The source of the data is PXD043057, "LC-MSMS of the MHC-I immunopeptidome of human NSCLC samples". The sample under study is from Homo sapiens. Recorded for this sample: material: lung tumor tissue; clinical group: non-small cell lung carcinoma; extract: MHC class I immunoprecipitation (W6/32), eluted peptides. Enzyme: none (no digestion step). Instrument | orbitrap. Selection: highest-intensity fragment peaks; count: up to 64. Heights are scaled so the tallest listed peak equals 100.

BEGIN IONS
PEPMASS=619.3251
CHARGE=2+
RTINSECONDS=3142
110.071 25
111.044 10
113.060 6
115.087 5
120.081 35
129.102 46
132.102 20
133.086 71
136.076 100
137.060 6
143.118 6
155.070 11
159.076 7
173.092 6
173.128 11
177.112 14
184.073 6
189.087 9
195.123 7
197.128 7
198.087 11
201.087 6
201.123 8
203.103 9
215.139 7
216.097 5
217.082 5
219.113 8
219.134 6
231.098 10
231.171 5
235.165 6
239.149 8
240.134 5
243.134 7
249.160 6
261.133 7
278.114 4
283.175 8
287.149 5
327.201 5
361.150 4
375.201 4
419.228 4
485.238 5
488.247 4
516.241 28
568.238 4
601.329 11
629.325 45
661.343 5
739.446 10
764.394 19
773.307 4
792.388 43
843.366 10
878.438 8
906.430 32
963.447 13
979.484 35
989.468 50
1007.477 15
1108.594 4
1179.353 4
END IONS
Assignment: RETEIYNTVL
Match probability: 0.99
PTMs: none; Calculated monoisotopic mass: 1236.6350 Da; Cleavages seen: 6 of 9; Organism: Homo sapiens; Residues the ladder does not order: R1-E4
What each peak is: {"132.102": "y1", "136.076": "Y immonium", "231.171": "y2", "488.247": "a4", "516.241": "b4", "601.329": "a5", "629.325": "b5", "764.394": "a6", "792.388": "b6", "878.438": "a7", "906.430": "b7", "979.484": "a8", "989.468": "b8-H2O", "1007.477": "b8"}